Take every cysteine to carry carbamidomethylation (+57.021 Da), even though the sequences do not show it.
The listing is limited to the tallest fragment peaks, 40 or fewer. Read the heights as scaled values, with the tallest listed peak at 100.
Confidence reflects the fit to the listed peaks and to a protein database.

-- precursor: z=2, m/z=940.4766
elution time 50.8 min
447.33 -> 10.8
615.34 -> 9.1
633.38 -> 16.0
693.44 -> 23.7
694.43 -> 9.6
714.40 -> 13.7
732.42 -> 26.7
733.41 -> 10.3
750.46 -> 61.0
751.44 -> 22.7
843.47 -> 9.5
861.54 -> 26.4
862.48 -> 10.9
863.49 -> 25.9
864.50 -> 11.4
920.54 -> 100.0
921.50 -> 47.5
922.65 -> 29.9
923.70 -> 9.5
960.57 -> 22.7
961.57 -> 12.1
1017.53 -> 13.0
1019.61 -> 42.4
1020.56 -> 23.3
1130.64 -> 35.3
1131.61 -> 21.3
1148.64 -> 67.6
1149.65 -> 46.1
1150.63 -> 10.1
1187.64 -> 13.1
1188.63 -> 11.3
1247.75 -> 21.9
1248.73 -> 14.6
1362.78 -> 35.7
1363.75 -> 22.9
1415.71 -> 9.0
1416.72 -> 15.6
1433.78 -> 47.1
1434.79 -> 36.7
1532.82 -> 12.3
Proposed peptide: SPYVADVEVGLGGTTTWK
Conf.: 99%
PTMs: none; Chemical formula: C85H130N20O28; Monoisotopic mass: 1878.9363 Da; Bonds covered: 10 of 17; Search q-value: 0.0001; From protein: Protein transport protein SEC23 (CHLRE_03g180850v5, A8JH39); Residues: 430-447; Protein's organism: Chlamydomonas reinhardtii; Neutral mass: 1878.939 Da
Annotation:
447.33: b4
615.34: b6-H2O
633.38: b6
693.44: y6
694.43: y6 13C
714.40: b7-H2O
732.42: b7
750.46: y7
751.44: y7 13C
843.47: b8-H2O
861.54: b8
862.48: b8 13C
863.49: y8
864.50: y8 13C
920.54: y9
921.50: y9 13C
960.57: b9
961.57: b9 13C
1017.53: b10
1019.61: y10
1020.56: y10 13C
1130.64: b11
1148.64: y11
1149.65: y11 13C
1187.64: b12
1188.63: b12 13C
1247.75: y12
1248.73: y12 13C
1362.78: y13
1363.75: y13 13C
1415.71: y14-H2O
1416.72: y14-NH3
1433.78: y14
1434.79: y14 13C
1532.82: y15

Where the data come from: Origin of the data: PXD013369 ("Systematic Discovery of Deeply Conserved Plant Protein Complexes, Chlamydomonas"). Sampled organism(s): Chlamydomonas reinhardtii. Sample conditions: run type: fraction series; material: whole cells; fraction: 50. Proteins were subjected to digestion with trypsin. Fragmentation was done with CID. Fragment masses are of low resolution, good to about 0.5 m/z.